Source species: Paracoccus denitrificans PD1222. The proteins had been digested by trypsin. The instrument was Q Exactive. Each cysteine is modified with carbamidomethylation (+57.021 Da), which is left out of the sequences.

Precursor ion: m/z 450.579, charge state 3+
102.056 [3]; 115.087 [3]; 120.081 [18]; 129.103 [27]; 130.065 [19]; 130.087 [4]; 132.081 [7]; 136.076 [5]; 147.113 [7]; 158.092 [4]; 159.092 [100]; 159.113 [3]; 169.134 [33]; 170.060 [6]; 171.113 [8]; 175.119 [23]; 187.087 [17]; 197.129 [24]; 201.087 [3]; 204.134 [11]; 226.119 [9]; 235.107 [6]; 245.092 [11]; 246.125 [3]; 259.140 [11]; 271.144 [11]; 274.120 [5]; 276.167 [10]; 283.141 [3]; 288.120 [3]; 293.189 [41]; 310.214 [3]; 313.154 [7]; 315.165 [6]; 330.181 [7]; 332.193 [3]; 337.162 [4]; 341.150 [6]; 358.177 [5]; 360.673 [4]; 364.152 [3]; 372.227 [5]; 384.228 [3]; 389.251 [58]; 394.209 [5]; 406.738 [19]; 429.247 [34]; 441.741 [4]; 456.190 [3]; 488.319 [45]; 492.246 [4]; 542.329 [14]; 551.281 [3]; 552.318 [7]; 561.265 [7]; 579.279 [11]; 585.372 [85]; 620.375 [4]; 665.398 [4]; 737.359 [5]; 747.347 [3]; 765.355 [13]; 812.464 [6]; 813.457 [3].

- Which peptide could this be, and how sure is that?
  KYAESWPVITR [99%]

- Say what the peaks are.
  175.119 (y1), 276.167 (y2), 389.251 (y3), 488.319 (y4), 585.372 (y5), 293.189 (y5^2+), 492.246 (b4), 579.279 (b5), 765.355 (b6), 158.092 (y1-NH3), 259.140 (y2-NH3), 372.227 (y3-NH3), 561.265 (b5-H2O), 747.347 (b6-H2O), 551.281 (a5), 737.359 (a6), 169.134 (int(PV-CO)), 197.129 (int(PV)), 201.087 (int(AE)), 235.107 (int(YA)), 246.125 (int(SW-CO)), 274.120 (int(SW)), 288.120 (int(AES)), 310.214 (int(PVI)), 364.152 (int(YAE)), 102.056 (imm(E)), 136.076 (imm(Y)), 159.092 (imm(W))

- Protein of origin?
  Ferredoxin (Pden_1826, A1B329), residues 72 to 82.

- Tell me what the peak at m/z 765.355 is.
  Ion: b6. m/z: 765.355. Corresponds to the first 6 residues (KYAESW), charge 1+.